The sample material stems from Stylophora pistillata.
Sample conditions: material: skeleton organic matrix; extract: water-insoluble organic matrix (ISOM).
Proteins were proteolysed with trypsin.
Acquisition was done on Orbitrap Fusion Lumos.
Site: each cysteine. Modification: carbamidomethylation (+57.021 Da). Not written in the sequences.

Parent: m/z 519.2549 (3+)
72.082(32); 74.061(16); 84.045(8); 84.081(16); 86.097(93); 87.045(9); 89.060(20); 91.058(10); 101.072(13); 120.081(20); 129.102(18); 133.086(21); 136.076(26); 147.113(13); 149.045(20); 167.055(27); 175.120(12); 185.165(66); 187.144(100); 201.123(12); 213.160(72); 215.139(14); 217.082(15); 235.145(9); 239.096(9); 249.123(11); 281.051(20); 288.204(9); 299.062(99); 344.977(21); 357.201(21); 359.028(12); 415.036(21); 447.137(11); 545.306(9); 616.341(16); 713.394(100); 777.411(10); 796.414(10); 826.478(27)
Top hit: no peptide assigned
Neutral mass: 1554.743 Da